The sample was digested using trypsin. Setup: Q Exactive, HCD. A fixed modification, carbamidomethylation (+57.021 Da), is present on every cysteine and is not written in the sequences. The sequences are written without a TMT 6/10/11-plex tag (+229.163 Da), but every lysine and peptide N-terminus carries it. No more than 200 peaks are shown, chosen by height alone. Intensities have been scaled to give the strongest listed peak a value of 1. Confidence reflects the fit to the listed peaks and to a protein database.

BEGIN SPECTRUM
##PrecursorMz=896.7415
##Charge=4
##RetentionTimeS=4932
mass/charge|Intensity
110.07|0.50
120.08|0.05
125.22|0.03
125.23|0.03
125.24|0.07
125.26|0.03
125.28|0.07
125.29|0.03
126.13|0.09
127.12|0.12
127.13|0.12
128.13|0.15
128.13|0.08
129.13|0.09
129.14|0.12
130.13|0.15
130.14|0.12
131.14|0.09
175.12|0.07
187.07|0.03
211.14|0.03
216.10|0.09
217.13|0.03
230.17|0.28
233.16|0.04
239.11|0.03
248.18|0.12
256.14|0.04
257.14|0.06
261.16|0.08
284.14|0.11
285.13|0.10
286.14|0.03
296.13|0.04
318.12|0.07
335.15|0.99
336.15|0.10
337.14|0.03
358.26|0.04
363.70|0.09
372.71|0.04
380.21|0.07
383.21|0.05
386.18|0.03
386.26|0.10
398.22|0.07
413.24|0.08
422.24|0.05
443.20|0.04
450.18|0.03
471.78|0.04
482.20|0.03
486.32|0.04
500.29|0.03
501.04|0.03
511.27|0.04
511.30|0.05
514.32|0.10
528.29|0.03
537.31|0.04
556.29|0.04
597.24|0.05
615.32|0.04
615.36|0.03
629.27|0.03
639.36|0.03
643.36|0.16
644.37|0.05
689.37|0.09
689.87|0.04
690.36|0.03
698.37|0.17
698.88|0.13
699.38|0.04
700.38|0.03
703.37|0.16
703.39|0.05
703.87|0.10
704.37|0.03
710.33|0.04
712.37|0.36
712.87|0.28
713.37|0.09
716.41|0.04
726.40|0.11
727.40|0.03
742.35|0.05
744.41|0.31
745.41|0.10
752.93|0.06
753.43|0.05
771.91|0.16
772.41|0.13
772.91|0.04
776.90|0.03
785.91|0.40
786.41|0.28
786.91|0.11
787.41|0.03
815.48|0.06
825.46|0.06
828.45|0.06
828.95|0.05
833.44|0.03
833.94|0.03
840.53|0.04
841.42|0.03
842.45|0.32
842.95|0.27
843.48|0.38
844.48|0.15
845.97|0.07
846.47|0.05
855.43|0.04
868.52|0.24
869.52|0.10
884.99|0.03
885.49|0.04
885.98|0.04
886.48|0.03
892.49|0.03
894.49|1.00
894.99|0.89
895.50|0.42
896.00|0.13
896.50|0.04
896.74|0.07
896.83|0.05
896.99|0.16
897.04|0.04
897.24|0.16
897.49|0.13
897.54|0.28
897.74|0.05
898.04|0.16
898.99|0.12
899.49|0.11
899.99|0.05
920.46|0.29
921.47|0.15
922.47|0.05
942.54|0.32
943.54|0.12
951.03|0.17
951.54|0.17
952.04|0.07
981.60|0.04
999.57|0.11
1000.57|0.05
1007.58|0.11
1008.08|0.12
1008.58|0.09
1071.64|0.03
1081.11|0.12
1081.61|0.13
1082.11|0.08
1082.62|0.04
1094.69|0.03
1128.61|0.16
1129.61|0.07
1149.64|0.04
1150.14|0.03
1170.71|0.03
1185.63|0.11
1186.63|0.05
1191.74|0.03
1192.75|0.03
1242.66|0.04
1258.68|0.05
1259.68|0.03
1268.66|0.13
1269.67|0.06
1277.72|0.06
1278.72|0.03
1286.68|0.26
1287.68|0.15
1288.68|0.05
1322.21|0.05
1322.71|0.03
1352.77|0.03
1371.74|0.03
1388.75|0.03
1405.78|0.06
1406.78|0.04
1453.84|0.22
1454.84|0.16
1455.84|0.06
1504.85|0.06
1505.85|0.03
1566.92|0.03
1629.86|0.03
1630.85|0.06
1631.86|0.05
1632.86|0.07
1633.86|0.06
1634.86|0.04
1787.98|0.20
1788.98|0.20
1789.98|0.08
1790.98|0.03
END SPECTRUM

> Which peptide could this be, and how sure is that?
* GVQETVVGEGTHFLIPWVQKPIIFDCR - firm

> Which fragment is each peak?
- y1, 175.12
- y2, 335.15
- y3, 450.18
- y4, 597.24
- y5, 710.33
- y7, 920.46
- y8, 1277.72
- y8++, 639.36
- y9, 1405.78
- y9++, 703.39
- y10, 1504.85
- y10++, 752.93
- y11++, 845.97
- y12, 1787.98
- y12++, 894.49
- y13++, 951.03
- y14++, 1007.58
- y15++, 1081.11
- y16++, 1149.64
- b2, 386.26
- b3, 514.32
- b4, 643.36
- b5, 744.41
- b6, 843.48
- b7, 942.54
- b8, 999.57
- b9, 1128.61
- b10, 1185.63
- b11, 1286.68
- b12++, 712.37
- b13++, 785.91
- b14++, 842.45
- b15++, 898.99
- y2-NH3, 318.12
- y9-NH3, 1388.75
- y12-NH3++, 885.98
- b5-H2O, 726.40
- b6-H2O, 825.46
- b11-H2O, 1268.66
- b12-H2O++, 703.37
- b13-H2O++, 776.90
- b14-H2O++, 833.44
- a2, 358.26
- a3, 486.32
- a4, 615.36
- a5, 716.41
- a6, 815.48
- a11, 1258.68
- precursor-NH3++++, 892.49
- precursor++++, 896.74
- internal GE, 187.07
- internal IP, 211.14
- internal FL-CO, 233.16
- internal TH, 239.11
- internal PW-CO, 256.14
- internal HF-CO, 257.14
- internal FL, 261.16
- internal PW, 284.14
- internal HF, 285.13
- internal VGE, 286.14
- internal GTH, 296.13
- internal PWV, 383.21
- internal THF, 386.18
- internal HFL, 398.22
- internal GTHF, 443.20
- internal PWVQ, 511.27
- internal HFLI, 511.30
- internal PWVQK, 868.52
- H immonium, 110.07
- F immonium, 120.08
- whole tag, 230.17
- reporter ion, 126.13
- reporter ion, 127.12
- reporter ion, 127.13
- reporter ion, 128.13
- reporter ion, 128.13
- reporter ion, 129.13
- reporter ion, 129.14
- reporter ion, 130.13
- reporter ion, 130.14
- reporter ion, 131.14
- y2 iso1, 336.15
- b4 iso1, 644.37
- b12-H2O++ iso1, 703.87
- b12-H2O++ iso2, 704.37
- b12++ iso1, 712.87
- b12++ iso2, 713.37
- b5-H2O iso1, 727.40
- b5 iso1, 745.41
- y10++ iso1, 753.43
- b13++ iso1, 786.41
- b13++ iso2, 786.91
- b13++ iso3, 787.41
- b14-H2O++ iso1, 833.94
- b14++ iso1, 842.95
- b6 iso1, 844.48
- y11++ iso1, 846.47
- internal PWVQK iso1, 869.52
- y12-NH3++ iso1, 886.48
- y12++ iso1, 894.99
- y12++ iso2, 895.50
- y12++ iso3, 896.00
- precursor++++ iso1, 896.99
- precursor++++ iso2, 897.24
- precursor++++ iso3, 897.49
- b15++ iso1, 899.49
- b15++ iso2, 899.99
- y7 iso1, 921.47
- y7 iso2, 922.47
- b7 iso1, 943.54
- y13++ iso1, 951.54
- y13++ iso2, 952.04
- b8 iso1, 1000.57
- y14++ iso1, 1008.08
- y14++ iso2, 1008.58
- y15++ iso1, 1081.61
- y15++ iso2, 1082.11
- y15++ iso3, 1082.62
- b9 iso1, 1129.61
- y16++ iso1, 1150.14
- b10 iso1, 1186.63
- a11 iso1, 1259.68
- b11-H2O iso1, 1269.67
- y8 iso1, 1278.72
- b11 iso1, 1287.68
- b11 iso2, 1288.68
- y9 iso1, 1406.78
- y10 iso1, 1505.85
- y12 iso1, 1788.98
- y12 iso2, 1789.98
- y12 iso3, 1790.98

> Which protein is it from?
Prohibitin (phb, A0A8C4ZKC2), residues 43 to 69.

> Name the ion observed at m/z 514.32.
Ion b3 is the peak at m/z 514.32: the first 3 residues (GVQ), charge 1+.

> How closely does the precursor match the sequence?
The m/z calculates to 896.7429, so the error is -1.6 ppm.